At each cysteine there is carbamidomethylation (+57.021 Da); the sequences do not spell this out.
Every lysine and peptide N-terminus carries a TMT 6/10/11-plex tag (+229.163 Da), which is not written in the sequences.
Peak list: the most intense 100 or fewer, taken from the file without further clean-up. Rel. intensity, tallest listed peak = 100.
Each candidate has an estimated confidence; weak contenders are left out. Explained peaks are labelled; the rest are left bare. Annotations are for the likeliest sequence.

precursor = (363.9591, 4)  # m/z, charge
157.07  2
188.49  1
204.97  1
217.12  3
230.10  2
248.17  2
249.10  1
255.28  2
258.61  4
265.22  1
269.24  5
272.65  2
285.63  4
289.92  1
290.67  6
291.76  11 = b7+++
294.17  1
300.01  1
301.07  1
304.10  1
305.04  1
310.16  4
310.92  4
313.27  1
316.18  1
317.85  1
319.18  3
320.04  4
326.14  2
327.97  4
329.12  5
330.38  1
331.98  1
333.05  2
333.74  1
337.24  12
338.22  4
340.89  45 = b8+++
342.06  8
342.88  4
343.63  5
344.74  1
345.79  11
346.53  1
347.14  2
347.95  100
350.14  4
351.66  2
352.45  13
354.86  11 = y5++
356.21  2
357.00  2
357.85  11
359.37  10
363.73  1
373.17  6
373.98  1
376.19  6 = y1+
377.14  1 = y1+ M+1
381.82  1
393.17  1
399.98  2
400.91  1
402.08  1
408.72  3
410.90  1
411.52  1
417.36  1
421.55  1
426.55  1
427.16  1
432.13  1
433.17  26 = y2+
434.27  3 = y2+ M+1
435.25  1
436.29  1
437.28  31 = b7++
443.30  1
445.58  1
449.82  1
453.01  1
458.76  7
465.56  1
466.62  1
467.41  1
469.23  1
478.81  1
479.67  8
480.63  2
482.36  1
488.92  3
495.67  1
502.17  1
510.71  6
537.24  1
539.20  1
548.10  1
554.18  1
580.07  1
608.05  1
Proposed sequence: LGHAHAGM(ox)GK
Posterior probability: 98%
Chemical formula: C57[13C]8H107N17[15N]2O16S; Monoisotopic mass: 1451.8073 Da; Error: -0.0 ppm; Matched intensity: 29%; Bond coverage: 4 of 9; Protein: Synapsin-3 (Syn3, Q8JZP2); Order not fixed by the main ion series: L1-H5, A6-G7

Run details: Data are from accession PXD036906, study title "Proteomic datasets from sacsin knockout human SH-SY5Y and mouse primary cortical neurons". The sample was prepared from Mus musculus. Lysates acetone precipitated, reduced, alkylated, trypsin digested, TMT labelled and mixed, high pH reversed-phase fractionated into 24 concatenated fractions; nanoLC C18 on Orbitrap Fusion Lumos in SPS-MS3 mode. Enzyme: trypsin. Spectra were acquired by CID fragmentation. Fragment tolerance: 0.5 m/z.